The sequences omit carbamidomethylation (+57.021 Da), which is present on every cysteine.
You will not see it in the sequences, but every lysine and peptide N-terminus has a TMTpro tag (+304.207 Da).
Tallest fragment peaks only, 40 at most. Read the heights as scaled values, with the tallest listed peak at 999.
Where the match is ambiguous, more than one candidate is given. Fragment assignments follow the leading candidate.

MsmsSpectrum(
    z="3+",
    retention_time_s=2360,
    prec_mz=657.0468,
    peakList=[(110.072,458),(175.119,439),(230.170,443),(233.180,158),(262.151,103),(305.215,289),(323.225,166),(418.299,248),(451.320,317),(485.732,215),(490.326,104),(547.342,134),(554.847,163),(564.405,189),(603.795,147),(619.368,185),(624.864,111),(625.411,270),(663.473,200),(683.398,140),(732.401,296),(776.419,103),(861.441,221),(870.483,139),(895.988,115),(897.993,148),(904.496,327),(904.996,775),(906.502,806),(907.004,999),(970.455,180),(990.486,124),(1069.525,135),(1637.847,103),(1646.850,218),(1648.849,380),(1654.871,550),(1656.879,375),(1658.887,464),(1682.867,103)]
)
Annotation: y1+ 175.119; y2+ 262.151; y6+ 732.401; y7+ 861.441; y8+ 990.486; y10++ 776.419; b1+ 418.299; b2+ 547.342; b3++ 490.326; b4++ 554.847; b5++ 619.368; b6++ 683.398; whole tag 305.215
Top hit: LEKEEQQTLSR (99%)
PTMs: only the fixed ones
Elemental formula: C72[13C]14H147N19[15N]4O28
Monoisotopic mass: 1968.1137 Da
Precursor mass error: +2.5 ppm
Bonds covered: 8 of 10
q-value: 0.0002
Protein: E3 ubiquitin-protein ligase TRIM38 (TRIM38, O00635)
Residues: 201-211
Organism: Homo sapiens
Observed mass: 1968.119 Da

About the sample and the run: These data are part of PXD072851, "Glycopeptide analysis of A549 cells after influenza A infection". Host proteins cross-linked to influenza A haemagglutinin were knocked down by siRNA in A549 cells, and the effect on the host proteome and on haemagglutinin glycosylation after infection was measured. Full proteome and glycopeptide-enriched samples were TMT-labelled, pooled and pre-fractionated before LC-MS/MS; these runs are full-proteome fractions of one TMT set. Conditions of this sample: organism: Homo sapiens; influenza A virus; strain: A549; material: cells; fraction: F14. The digesting enzyme was trypsin. Spectra were acquired by HCD fragmentation.